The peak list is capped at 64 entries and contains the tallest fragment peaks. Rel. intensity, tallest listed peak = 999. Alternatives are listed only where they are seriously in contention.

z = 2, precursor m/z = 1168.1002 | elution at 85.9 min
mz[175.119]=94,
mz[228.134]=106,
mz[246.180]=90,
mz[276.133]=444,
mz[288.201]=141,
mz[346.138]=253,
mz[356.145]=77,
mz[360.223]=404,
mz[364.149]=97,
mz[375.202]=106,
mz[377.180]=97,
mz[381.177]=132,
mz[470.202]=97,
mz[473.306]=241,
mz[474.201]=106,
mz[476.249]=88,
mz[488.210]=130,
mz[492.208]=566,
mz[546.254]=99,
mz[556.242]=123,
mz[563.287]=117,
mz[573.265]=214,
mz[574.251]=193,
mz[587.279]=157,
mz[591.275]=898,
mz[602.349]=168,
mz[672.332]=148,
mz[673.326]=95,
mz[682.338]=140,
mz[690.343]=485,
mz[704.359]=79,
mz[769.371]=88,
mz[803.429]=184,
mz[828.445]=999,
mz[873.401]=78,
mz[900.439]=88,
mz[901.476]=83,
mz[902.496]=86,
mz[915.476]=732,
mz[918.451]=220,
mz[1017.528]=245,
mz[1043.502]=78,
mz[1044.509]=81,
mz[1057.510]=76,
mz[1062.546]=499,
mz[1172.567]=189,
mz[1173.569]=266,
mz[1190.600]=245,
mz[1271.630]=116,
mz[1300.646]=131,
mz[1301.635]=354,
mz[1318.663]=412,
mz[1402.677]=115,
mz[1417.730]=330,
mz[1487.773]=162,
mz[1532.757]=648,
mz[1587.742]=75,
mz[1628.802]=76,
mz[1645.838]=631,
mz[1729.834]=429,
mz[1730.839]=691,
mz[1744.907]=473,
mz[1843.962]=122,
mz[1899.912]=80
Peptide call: DTFQVVLDVQQFSPEEINVK, almost certain
Monoisotopic mass: 2334.1743 Da
Matched intensity: 76%
Backbone bonds with an ion: 15 of 19
Source protein: SHSP domain-containing protein (100118132, A0A7M7G6A0)
Position in protein: 94-113
Species: Nasonia vitripennis
Annotation: {"y2": 246.180, "y3": 360.223, "y4": 473.306, "y5": 602.349, "y7": 828.445, "y8": 915.476, "y9": 1062.546, "y10": 1190.600, "y11": 1318.663, "y12": 1417.730, "y13": 1532.757, "y14": 1645.838, "y15": 1744.907, "y16": 1843.962, "b3": 364.149, "b4": 492.208, "b5": 591.275, "b6": 690.343, "b7": 803.429, "b8": 918.451, "b9": 1017.528, "y10-NH3": 1173.569, "y11-H2O": 1300.646, "y11-NH3": 1301.635, "y14-NH3": 1628.802, "b3-H2O": 346.138, "b4-H2O": 474.201, "b5-H2O": 573.265, "b5-NH3": 574.251, "b6-H2O": 672.332, "b8-H2O": 900.439, "internal QV": 228.134, "internal FQ": 276.133, "internal PEE": 356.145, "internal FQV": 375.202, "internal TFQ": 377.180, "internal TFQV": 476.249, "internal PEEINV": 682.338}

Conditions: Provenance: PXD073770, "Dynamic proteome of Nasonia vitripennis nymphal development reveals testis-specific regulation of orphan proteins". Source organism: Nasonia vitripennis. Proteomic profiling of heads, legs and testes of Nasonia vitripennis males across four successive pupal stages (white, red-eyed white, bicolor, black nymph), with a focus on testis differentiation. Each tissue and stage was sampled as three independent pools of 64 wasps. Proteolysis was carried out with trypsin. Instrument used: Q Exactive HF.